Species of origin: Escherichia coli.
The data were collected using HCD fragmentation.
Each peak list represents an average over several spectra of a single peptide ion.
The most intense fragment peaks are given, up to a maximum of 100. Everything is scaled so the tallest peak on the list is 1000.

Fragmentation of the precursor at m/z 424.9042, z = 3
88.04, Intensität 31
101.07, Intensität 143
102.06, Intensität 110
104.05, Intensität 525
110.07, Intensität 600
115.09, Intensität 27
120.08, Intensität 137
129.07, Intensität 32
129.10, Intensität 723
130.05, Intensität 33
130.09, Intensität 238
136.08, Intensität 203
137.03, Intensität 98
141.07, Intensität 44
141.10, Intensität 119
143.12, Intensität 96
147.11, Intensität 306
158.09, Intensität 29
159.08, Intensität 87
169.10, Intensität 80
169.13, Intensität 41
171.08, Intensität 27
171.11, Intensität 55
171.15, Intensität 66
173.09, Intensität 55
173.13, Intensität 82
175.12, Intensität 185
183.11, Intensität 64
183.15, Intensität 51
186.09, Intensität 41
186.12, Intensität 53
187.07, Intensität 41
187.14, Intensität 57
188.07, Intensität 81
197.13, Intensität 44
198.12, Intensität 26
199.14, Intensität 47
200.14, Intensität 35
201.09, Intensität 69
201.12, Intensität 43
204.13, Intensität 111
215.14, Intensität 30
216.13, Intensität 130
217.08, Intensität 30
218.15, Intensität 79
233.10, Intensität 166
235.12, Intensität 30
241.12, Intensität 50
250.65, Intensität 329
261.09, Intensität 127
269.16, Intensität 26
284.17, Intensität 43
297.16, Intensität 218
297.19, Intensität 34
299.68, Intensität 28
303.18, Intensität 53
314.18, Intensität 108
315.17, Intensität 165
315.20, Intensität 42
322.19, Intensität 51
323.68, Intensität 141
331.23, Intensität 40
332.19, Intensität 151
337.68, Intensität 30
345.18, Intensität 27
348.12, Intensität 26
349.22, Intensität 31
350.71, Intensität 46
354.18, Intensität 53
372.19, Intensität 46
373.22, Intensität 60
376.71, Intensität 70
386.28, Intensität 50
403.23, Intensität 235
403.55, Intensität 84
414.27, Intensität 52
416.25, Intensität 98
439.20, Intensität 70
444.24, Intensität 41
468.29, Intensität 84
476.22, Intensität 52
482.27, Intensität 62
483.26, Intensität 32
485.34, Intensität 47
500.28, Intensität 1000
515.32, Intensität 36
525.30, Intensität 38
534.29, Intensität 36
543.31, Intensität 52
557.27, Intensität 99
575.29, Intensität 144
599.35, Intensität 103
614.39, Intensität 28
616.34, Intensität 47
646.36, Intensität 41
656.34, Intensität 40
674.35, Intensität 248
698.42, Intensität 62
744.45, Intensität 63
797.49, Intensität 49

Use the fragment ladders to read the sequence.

Charge 3+ and m/z 424.9042 put the neutral mass of the precursor at 1271.691 Da.

For the y series, read from the C-terminus and start from water plus a proton (19.018):
y1 147.11: +128.09 = K
y2 204.13: +57.02 = G
y3 332.19: +128.06 = Q
y4 403.23: +71.04 = A
y5 500.28: +97.05 = P
y6 599.35: +99.07 = V
y7 698.42: +99.07 = V
y8 797.49: +99.07 = V
Intact peptide (MH+) less the final y ion: 475.21 = an unassigned stretch

b series | from N-terminus | start H+ (1.007):
b2 261.09: +260.08 = a gap (could be E + M, in either order)
b3 348.12: +87.03 = S
b4 476.22: +128.10 = K
b5 575.29: +99.07 = V
b6 674.35: +99.06 = V

Reading, N- to C-terminus: (260.08 Da)SKVVVPAQGK (unresolved stretches are given as masses).

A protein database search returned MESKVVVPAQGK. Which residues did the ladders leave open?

- ME: calculated 260.083, observed 260.08
Total: 1271.691 Da calculated, 1271.691 Da from the precursor.

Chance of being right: 99%
Assignments: 500.28 [y5+], 129.10 [y1-H2O+], 104.05 [Imm-M], 250.65 [y5++], 147.11 [y1+], 674.35 [b6+], 130.09 [y1-NH3+], 403.23 [y4+], 297.16 [internal-PAQ], 233.10 [a2+], 315.17 [y3-NH3+], 332.19 [y3+], 575.29 [b5+], 101.07 [Imm-Q], 216.13 [internal-SK], 261.09 [b2+], 141.10 [internal-PA-CO], 204.13 [y2+], 102.06 [Imm-E], 314.18 [y3-H2O+], 599.35 [y6+], 557.27 [b5-H2O+], 169.10 [internal-PA], 171.15 [internal-VV-CO], 698.42 [y7+], 186.12 [y2-H2O+], 354.18 [internal-PAQG], 414.27 [internal-SKVV], 476.22 [b4+], 797.49 [y8+], 199.14 [internal-VV], 197.13 [internal-VP], 315.20 [internal-SKV], 444.24 [internal-ESKV], 186.09 [internal-QG], 646.36 [a6+], 169.13 [internal-VP-CO], 656.34 [b6-H2O+], 297.19 [internal-SKV-H2O], 483.26 [y5-NH3+], 337.68 [b6++], 217.08 [internal-ES], 158.09 [internal-QG-CO], 345.18 [internal-ESK], 348.12 [b3+], 198.12 [internal-SK-H2O]